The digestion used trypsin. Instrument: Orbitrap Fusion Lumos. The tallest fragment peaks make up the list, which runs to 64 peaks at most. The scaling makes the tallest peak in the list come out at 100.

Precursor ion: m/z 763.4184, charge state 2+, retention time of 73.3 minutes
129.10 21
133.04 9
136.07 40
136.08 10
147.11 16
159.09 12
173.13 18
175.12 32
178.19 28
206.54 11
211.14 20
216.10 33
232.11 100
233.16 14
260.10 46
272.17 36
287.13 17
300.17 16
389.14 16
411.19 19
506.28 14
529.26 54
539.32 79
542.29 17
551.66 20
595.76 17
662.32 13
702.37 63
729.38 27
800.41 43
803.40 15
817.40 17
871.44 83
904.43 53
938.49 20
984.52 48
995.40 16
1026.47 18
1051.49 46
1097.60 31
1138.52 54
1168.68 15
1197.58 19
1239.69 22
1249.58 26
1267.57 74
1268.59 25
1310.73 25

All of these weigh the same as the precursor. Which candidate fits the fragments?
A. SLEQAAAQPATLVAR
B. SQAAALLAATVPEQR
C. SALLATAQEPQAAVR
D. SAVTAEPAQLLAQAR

B, namely SQAAALLAATVPEQR. Matched b and y ions by option: 2 for A, 9 for B, 1 for C and 1 for D.

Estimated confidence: almost certain
Matched peaks:
- 175.12: y1+
- 529.26: y4+
- 729.38: y6+
- 800.41: y7+
- 871.44: y8+
- 984.52: y9+
- 1097.60: y10+
- 1239.69: y12+
- 1310.73: y13+
- 216.10: b2+
- 287.13: b3+
- 542.29: b6+
- 411.19: b5-H2O+